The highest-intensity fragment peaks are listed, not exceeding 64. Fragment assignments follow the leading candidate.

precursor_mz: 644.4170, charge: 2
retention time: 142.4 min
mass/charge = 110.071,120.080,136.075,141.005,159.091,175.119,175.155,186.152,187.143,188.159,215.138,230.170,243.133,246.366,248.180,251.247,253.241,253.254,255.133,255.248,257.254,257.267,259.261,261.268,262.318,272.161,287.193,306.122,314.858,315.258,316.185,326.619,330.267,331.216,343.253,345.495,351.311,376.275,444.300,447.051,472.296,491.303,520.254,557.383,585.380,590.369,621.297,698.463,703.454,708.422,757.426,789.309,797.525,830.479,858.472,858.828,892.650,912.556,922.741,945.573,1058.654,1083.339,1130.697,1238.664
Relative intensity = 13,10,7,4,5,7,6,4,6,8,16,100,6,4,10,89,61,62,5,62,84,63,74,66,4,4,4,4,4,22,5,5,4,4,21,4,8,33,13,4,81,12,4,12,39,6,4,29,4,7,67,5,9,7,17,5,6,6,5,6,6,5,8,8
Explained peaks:
y(1) +K(tmt): 376.275
y(2) +D: 491.303
y(3) +V: 590.369
y(4) +L: 703.454
y(6) +EI: 945.573
b(1) +(tmt)-L: 343.253
b(2) +E: 472.296
b(3) +I: 585.380
b(4) +L: 698.463
b(5) +V: 797.525
b(6) +D: 912.556
a(1): 315.258
a(2): 444.300
a(3): 557.383
cleaved tag: 230.170
Proposed sequence: (tmt)-LEILVDK(tmt) (moderate, 70%); (tmt)-LELLVDK(tmt) (very low, 25%)
I/L variants: identical fragment masses.
Neutral mass: 1286.819 Da

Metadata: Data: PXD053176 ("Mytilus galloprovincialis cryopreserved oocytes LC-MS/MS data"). Organism of origin: Mytilus galloprovincialis. Sample details: material: oocytes; multiplexed conditions: seawater control, DMSO 1.5 M, ethylene glycol 1.5 M, each cryoprotectant with flash freezing or monitored slow freezing; fraction: 5. The digest was prepared with trypsin. Instrument of acquisition: LTQ Orbitrap Elite.